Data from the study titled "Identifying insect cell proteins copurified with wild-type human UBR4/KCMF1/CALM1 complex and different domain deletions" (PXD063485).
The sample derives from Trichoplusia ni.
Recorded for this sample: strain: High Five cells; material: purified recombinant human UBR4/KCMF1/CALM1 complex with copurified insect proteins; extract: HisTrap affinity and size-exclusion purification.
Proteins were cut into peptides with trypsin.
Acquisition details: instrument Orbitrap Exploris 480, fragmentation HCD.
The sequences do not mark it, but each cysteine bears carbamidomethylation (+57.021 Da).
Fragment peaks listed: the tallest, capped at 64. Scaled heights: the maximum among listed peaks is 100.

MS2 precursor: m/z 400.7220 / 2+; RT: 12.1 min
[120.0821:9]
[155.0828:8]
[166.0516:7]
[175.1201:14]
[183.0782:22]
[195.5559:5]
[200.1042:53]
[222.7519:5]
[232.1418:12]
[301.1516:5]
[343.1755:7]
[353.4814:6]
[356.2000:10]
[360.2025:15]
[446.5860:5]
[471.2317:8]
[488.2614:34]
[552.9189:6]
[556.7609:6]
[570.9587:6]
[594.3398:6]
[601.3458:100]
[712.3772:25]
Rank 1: AQLQQGR (secure)
Monoisotopic mass: 799.4300 Da; Mass error: -0.8 ppm; Explained intensity: 78%; Bond coverage: 5 of 6; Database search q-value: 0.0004; Order not fixed by the main ion series: A1-Q2
Assigned peaks: 175.1201 y1, 232.1418 y2, 360.2025 y3, 488.2614 y4, 601.3458 y5, 200.1042 b2, 343.1755 y3-NH3, 471.2317 y4-NH3, 712.3772 y6-NH3, 183.0782 b2-NH3